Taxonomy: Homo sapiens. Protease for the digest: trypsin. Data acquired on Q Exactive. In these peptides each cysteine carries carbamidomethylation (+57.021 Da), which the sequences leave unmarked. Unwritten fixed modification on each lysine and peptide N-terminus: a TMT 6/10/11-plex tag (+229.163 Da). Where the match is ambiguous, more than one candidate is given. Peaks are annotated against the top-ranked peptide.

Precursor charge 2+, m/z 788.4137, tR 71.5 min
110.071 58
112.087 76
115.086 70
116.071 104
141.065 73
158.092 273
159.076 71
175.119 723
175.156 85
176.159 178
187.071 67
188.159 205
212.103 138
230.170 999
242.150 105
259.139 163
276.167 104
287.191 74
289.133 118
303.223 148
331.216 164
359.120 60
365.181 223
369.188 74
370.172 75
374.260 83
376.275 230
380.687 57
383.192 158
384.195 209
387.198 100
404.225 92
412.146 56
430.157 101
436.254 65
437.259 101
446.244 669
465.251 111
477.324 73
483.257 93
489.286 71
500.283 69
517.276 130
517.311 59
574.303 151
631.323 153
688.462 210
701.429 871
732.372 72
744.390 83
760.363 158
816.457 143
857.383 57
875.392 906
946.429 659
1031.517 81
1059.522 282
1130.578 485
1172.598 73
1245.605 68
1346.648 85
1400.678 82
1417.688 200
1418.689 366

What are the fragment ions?
  175.12 y1
  276.17 y2
  404.23 y3
  517.31 y4
  701.43 y6
  816.46 y7
  1130.58 y11
  1245.61 y12
  331.22 b1
  446.24 b2
  517.28 b3
  574.30 b4
  631.32 b5
  760.36 b6
  875.39 b7
  946.43 b8
  1059.52 b9
  1172.60 b10
  158.09 y1-NH3
  259.14 y2-NH3
  387.20 y3-NH3
  500.28 y4-NH3
  857.38 b7-H2O
  303.22 a1
  489.29 a3
  732.37 a6
  1031.52 a9
  159.08 internal-DA-CO
  187.07 internal-DA
  242.15 internal-LQ
  359.12 internal-GGED
  112.09 immonium R-NH3
  230.17 tag ion

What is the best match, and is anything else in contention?
TDAGGEDAILQTR (0.99)

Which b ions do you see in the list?
b1, b2, b3, b4, b5, b6, b7, b8, b9 and b10.

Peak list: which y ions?
y1, y2, y3, y4, y6, y7, y11 and y12.